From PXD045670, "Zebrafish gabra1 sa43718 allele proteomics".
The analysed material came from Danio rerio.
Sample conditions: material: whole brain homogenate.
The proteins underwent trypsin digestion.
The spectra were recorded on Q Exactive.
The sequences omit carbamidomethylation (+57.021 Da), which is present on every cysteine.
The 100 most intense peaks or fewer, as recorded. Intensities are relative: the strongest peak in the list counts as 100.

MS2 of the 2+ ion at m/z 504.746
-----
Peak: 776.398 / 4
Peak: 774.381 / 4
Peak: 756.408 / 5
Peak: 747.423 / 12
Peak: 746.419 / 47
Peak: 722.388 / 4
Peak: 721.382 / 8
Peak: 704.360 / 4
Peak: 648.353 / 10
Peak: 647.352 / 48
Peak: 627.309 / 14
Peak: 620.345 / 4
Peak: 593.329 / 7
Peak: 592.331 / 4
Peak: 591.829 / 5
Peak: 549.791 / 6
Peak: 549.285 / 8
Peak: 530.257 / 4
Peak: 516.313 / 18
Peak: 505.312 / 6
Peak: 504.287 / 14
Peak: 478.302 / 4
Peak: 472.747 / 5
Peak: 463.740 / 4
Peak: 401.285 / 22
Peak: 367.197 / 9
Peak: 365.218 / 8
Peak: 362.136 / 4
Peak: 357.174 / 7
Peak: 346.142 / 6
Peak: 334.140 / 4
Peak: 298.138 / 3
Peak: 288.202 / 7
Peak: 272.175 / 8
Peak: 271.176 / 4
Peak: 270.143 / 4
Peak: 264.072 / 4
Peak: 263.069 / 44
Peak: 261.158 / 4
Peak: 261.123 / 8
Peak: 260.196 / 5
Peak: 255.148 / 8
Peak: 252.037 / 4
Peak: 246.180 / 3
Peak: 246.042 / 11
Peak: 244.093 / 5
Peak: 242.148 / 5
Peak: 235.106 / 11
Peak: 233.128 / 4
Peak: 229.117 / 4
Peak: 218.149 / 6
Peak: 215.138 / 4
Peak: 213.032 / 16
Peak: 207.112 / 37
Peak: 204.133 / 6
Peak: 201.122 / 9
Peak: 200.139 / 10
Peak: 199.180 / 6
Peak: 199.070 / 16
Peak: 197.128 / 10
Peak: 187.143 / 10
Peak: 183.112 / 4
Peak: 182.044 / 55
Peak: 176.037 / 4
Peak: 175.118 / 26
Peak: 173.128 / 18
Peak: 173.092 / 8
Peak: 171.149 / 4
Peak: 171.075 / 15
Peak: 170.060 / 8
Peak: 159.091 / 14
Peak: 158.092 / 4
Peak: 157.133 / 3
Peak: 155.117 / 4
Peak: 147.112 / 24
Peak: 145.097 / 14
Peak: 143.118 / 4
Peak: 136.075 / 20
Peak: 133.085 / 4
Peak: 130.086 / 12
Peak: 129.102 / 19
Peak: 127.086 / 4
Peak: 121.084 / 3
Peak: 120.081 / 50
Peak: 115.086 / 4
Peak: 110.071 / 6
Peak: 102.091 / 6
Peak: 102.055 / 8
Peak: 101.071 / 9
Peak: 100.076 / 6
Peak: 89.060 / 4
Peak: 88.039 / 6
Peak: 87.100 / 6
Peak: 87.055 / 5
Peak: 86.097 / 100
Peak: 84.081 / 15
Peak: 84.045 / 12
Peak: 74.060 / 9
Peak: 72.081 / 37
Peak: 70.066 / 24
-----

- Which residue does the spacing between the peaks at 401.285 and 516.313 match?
  With a residue mass of 115.027, aspartate (D) matches the gap of 115.028.

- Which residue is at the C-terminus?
  R, arginine.

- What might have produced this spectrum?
  1. DM(+15.99)VMDLIR, firm

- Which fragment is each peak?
  72.08 imm V, 86.10 imm L/I, 87.10 imm L/I M+1, 88.04 a1, 158.09 y1-NH3, 175.12 y1, 199.07 b2-CH4SO, 263.07 b2, 264.07 b2 M+1, 271.18 y2-NH3, 288.20 y2, 298.14 b3-CH4SO, 334.14 a3, 346.14 internal-VMD, 362.14 b3, 401.29 y3, 472.75 p-CH4SO++, 516.31 y4, 647.35 y5, 648.35 y5 M+1, 746.42 y6, 747.42 y6 M+1
Looks chimeric with: SFFPYYGK (2+), giving 147.11 y1, 204.13 y2, 235.11 b2, 367.20 y3, 530.26 y4, 627.31 y5, 774.38 y6